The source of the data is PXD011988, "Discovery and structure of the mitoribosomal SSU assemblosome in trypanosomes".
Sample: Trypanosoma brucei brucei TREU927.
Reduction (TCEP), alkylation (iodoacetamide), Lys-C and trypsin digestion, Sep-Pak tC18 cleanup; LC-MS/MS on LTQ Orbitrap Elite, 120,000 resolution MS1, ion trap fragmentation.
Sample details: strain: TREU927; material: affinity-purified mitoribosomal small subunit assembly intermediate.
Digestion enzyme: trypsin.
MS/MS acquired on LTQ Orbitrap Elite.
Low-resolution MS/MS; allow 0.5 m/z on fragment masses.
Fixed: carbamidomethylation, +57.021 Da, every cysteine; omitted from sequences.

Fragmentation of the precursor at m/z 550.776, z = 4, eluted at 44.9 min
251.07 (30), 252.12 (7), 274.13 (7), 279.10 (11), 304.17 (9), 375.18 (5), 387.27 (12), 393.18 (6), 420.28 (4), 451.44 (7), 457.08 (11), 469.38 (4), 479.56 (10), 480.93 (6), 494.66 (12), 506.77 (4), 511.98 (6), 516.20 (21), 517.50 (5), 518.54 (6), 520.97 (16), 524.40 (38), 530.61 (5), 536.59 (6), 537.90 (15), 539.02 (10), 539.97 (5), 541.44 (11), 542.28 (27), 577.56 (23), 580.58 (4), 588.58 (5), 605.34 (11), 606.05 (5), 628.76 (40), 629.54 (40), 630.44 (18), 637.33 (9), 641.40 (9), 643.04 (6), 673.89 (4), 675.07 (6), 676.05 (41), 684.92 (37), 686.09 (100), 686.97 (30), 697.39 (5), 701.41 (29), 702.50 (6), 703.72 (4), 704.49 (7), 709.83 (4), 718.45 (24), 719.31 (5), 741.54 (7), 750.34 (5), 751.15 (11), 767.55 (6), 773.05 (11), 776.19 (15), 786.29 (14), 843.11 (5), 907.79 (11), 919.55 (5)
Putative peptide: KTHCDSPTLLQSMANEIVR (confidence 99%)
PTMs: only the fixed ones
Calculated mass: 2199.0776 Da
Protein: Uncharacterized protein (Tb04.1D20.370, Q57Y20)
Protein's organism: Trypanosoma brucei
Observed mass: 2199.075 Da
Interpreted peaks:
251.07 30 ?
252.12 7 ?
274.13 7 y2+
279.10 11 ?
304.17 9 ?
375.18 5 ?
387.27 12 y3+
393.18 6 ?
420.28 4 ?
451.44 7 ?
457.08 11 b12+++
469.38 4 ?
479.56 10 ?
480.93 6 ?
494.66 12 ?
506.77 4 ?
511.98 6 ?
516.20 21 y4+
517.50 5 ?
518.54 6 ?
520.97 16 b9++
524.40 38 y9++
530.61 5 ?
536.59 6 ?
537.90 15 ?
539.02 10 ?
539.97 5 ?
541.44 11 ?
542.28 27 ?
577.56 23 b10++
580.58 4 ?
588.58 5 ?
605.34 11 ?
606.05 5 ?
628.76 40 ?
629.54 40 ?
630.44 18 ?
637.33 9 y11++
641.40 9 b11++
643.04 6 ?
673.89 4 ?
675.07 6 ?
676.05 41 b18+++ or b12-H2O++
684.92 37 b12++
686.09 100 ?
686.97 30 ?
697.39 5 ?
701.41 29 y6+
702.50 6 y6+ isotope
703.72 4 ?
704.49 7 ?
709.83 4 ?
718.45 24 ?
719.31 5 ?
741.54 7 ?
750.34 5 b13++
751.15 11 ?
767.55 6 ?
773.05 11 ?
776.19 15 ?
786.29 14 b14++
843.11 5 b15++
907.79 11 b16++
919.55 5 y8+